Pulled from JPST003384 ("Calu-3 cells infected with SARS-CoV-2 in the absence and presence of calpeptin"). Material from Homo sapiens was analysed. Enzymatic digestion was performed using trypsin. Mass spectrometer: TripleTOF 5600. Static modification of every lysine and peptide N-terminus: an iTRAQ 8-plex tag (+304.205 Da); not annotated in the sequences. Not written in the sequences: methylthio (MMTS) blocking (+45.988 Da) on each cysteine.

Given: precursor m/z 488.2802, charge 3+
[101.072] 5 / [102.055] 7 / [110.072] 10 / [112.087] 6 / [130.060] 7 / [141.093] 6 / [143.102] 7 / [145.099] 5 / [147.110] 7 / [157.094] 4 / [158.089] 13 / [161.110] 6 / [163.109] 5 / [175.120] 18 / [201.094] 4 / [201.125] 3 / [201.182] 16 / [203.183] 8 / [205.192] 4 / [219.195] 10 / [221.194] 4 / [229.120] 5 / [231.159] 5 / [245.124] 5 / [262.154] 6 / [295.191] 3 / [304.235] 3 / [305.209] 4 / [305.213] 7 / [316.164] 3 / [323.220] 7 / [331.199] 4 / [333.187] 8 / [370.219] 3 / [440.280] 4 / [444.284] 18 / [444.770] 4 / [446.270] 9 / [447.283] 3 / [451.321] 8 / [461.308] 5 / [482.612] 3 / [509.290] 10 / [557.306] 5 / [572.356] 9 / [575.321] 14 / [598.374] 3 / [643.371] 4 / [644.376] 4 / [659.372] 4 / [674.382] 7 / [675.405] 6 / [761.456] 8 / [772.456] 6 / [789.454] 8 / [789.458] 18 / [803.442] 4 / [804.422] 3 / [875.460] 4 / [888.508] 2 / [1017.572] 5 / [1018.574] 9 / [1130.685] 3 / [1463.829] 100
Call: RQAEVELASR - 99%
Molecular formula: C54[13C]7H107N20[15N]O20 | Error: -1.3 ppm | Explained intensity: 32% | Backbone bonds with an ion: 8 of 9 | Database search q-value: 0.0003 | Protein match: Plectin (PLEC, Q15149) | Protein positions: 1648-1657 | Organism: Homo sapiens | Residues whose order the peaks leave open: A3-E4
Marked peaks: 175.120 is y1 +R | 262.154 is y2 +S | 333.187 is y3 +A | 446.270 is y4 +L | 575.321 is y5 +E | 674.382 is y6 +V | 461.308 is b1 +R | 231.159 is b1++ | 295.191 is b2++ +Q | 789.454 is b4 +AE | 888.508 is b5 +V | 444.770 is b5++ | 1017.572 is b6 +E | 509.290 is b6++ | 245.124 is y2-NH3 | 316.164 is y3-NH3 | 557.306 is y5-H2O | 572.356 is b2-NH3 | 643.371 is b3-NH3 | 761.456 is a4 | 482.612 is p-NH3+++ | 101.072 is Imm-Q | 102.055 is Imm-E | 112.087 is Imm-R-NH3 | 305.213 is intact tag